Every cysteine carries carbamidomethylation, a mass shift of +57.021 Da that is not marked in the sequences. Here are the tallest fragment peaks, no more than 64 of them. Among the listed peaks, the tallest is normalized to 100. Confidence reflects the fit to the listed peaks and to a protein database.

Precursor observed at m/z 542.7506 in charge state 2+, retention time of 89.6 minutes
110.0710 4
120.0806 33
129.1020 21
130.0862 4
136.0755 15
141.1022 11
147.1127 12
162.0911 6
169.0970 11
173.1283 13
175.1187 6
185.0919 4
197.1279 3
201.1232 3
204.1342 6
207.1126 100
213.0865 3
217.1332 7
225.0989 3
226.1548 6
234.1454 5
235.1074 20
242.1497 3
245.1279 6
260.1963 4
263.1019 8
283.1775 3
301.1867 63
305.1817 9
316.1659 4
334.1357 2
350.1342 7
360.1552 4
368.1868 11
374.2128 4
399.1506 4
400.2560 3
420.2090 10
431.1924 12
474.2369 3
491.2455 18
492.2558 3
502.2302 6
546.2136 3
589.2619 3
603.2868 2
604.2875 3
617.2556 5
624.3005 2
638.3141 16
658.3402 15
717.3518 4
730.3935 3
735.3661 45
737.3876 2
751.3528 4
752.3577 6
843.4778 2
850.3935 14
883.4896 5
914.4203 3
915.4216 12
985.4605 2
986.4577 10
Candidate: SFDPFADASK (0.99)
Calculated mass: 1083.4873 Da
Cleavage: one end was not made by the enzyme
Assignments:
  147.11 y1
  234.15 y2
  305.18 y3
  420.21 y4
  491.25 y5
  638.31 y6
  735.37 y7
  368.19 y7^2+
  850.39 y8
  235.11 b2
  350.13 b3
  129.10 y1-H2O
  130.09 y1-NH3
  717.35 y7-H2O
  207.11 a2
  185.09 internal-DP-CO
  213.09 internal-DP
  217.13 internal-PF-CO
  245.13 internal-PF
  263.10 internal-FD
  316.17 internal-PFA
  360.16 internal-FDP
  431.19 internal-DPFA
  502.23 internal-PFADA
  589.26 internal-PFADAS
  120.08 imm F

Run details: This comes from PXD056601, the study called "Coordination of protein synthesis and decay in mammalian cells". The sample analysed here came from Mus musculus. The study asks how changes in global protein synthesis rates alter protein degradation and dilution rates in mammalian cells. It combines live-cell imaging and modelling with label-free proteomics of mouse fibroblasts (NIH/3T3) and mouse embryonic stem cells (CGR8) treated with cycloheximide or DMSO vehicle. The peptides come from proteins digested with trypsin. The fragmentation method was HCD, and the measurements were made on Orbitrap Exploris 480.